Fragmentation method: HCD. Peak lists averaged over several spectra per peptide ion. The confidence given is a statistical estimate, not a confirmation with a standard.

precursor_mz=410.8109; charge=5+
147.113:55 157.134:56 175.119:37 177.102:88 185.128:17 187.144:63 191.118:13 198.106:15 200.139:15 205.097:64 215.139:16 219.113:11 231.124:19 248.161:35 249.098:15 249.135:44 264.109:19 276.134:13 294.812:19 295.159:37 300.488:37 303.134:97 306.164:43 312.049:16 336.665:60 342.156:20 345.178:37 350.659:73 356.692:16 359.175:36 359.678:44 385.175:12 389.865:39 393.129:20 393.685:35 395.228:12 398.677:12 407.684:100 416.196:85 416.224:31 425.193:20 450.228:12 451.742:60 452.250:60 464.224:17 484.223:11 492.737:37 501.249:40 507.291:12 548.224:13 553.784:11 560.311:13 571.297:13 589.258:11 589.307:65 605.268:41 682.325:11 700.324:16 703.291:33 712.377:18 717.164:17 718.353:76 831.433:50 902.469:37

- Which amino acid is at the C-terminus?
  Lysine, i.e. K.

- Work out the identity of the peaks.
  y(1) 147.113
y(2) 248.161
y(3) 395.228
y(4) 452.250
y(5) 589.307
y(5)^2 295.159
y(6) 718.353
y(6)^2 359.678
y(7) 831.433
y(7)^2 416.224
y(8) 902.469
y(8)^2 451.742
y(10)^2 553.784
b(3)^2 198.106
b(6)^2 359.175
b(7)^2 416.196
b(9)^2 501.249
y(5)-H2O 571.297
b(2)-NH3 249.135
b(6)-NH3 700.324
b(6)-NH3^2 350.659
b(7)-NH3^2 407.684
b(8)-NH3^2 464.224
b(9)-NH3^2 492.737
int. AL-CO 157.134
int. GF-CO 177.102
int. AL 185.128
int. FA-CO 191.118
int. GF 205.097
int. FA 219.113
int. GFA 276.134
int. HGF 342.156

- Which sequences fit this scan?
  KHEQGHNIGFALEHGFTK
Confidence: 99%